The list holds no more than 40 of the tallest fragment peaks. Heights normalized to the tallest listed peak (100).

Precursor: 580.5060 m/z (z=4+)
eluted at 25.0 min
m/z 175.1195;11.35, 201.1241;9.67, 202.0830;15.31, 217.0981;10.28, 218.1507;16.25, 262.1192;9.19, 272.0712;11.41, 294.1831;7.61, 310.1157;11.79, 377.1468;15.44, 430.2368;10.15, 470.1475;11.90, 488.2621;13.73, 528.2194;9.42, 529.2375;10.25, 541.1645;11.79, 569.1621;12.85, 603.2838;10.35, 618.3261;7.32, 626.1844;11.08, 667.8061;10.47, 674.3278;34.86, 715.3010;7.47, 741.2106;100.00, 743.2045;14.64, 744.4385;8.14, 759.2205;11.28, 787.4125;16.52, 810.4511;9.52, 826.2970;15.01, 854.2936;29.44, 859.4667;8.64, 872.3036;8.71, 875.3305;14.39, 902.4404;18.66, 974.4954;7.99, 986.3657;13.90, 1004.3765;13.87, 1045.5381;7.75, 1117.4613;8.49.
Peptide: EC[Carbamidomethyl]C[Carbamidomethyl]HGDLLEC[Carbamidomethyl]ADDRQELAK [99%]
Modifications: carbamidomethylation on C2, carbamidomethylation on C3 and carbamidomethylation on C10
Formula: C91H147N29O36S3
Calculated mass: 2317.9726 Da
Matched intensity: 55%
Neutral mass: 2317.995 Da
Residues whose order the peaks leave open: E1-D6, R14-L17, A18-K19
Peak annotations: 201.1241 is y2-NH3+, 218.1507 is y2+, 272.0712 is b2-H2O+, 310.1157 is int HGD, 430.2368 is y7++, 470.1475 is int C[Carbamidomethyl]HGD, 529.2375 is int DRQE, 569.1621 is b4-H2O+, 603.2838 is y10++, 626.1844 is b5-H2O+, 667.8061 is y11++, 741.2106 is b6-H2O+, 744.4385 is y6+, 759.2205 is b6+, 854.2936 is b7-H2O+, 859.4667 is y7+, 872.3036 is b7+, 974.4954 is y8+, 986.3657 is b16-NH3++, 1045.5381 is y9+

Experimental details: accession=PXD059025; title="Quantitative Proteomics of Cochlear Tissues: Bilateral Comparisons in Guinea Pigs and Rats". Organisms in this study: Rattus norvegicus and Cavia porcellus. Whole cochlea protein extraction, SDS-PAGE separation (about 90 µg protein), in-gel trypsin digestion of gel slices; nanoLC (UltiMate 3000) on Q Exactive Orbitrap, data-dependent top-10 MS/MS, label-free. Experimental condition: run type: fraction series; material: cochlea (whole tissue); health: healthy; extract: SDS-PAGE in-gel trypsin digest; fraction: gel slice 4. Cleaved with trypsin. Tandem mass spectra were obtained on Q Exactive by means of HCD fragmentation.